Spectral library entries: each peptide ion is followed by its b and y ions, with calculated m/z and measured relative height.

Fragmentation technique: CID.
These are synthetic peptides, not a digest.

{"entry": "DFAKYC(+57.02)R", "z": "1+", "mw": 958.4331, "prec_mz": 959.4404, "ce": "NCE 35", "peak_list": [[498.213, 2, "y3"], [625.298, 5, "b5"], [626.308, 1, "y4"], [697.345, 2, "y5"], [785.329, 3, "b6"], [844.413, 100, "y6"]]}

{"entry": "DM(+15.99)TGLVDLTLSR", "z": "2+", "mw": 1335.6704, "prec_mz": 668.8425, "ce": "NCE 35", "peak_list": [[262.151, 13, "y2"], [263.070, 18, "b2"], [364.117, 10, "b3"], [375.235, 18, "y3"], [421.139, 6, "b4"], [476.283, 36, "y4"], [534.223, 28, "b5"], [537.811, 4, "y10^2"], [589.367, 22, "y5"], [611.329, 5, "y11^2"], [633.291, 37, "b6"], [704.394, 100, "y6"], [748.318, 7, "b7"], [803.462, 99, "y7"], [861.402, 16, "b8"], [916.546, 18, "y8"], [962.450, 8, "b9"], [973.568, 40, "y9"], [1074.615, 49, "y10"], [1075.534, 37, "b10"], [1162.566, 2, "b11"]]}

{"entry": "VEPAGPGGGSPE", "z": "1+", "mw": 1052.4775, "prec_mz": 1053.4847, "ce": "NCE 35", "peak_list": [[600.262, 8, "y7"], [657.284, 12, "y8"], [665.325, 2, "b8"], [722.347, 4, "b9"], [809.379, 34, "b10"], [825.374, 100, "y10"]]}

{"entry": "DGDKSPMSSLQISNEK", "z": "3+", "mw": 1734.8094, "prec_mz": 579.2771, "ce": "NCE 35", "peak_list": [[173.056, 10, "b2"], [276.155, 7, "y2"], [288.083, 2, "b3"], [300.635, 2, "b6^2"], [359.690, 10, "y6^2"], [366.155, 2, "b7^2"], [390.198, 46, "y3"], [409.671, 5, "b8^2"], [416.178, 21, "b4"], [453.187, 10, "b9^2"], [459.748, 8, "y8^2"], [477.230, 79, "y4"], [503.210, 21, "b5"], [509.729, 57, "b10^2"], [568.784, 11, "y10^2"], [573.758, 10, "b11^2"], [590.314, 72, "y5"], [600.262, 1, "b6"], [617.311, 4, "y11^2"], [630.300, 99, "b12^2"], [660.827, 4, "y12^2"], [673.816, 73, "b13^2"], [718.373, 100, "y6"], [724.874, 2, "y13^2"], [731.303, 38, "b7"], [782.388, 2, "y14^2"], [795.359, 14, "b15^2"], [818.335, 11, "b8"], [831.457, 7, "y7"], [905.367, 23, "b9"], [918.489, 3, "y8"], [1005.521, 3, "y9"], [1018.451, 11, "b10"], [1146.510, 4, "b11"]]}

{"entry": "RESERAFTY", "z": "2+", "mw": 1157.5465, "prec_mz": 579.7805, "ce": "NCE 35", "peak_list": [[182.081, 27, "y1"], [283.129, 55, "y2"], [286.151, 23, "b2"], [329.667, 73, "b5^2"], [365.186, 27, "b6^2"], [373.183, 18, "b3"], [430.197, 23, "y3"], [438.720, 41, "b7^2"], [489.244, 64, "b8^2"], [502.226, 95, "b4"], [657.336, 100, "y5"], [658.327, 32, "b5"], [786.378, 9, "y6"], [873.410, 77, "y7"], [1002.453, 59, "y8"]]}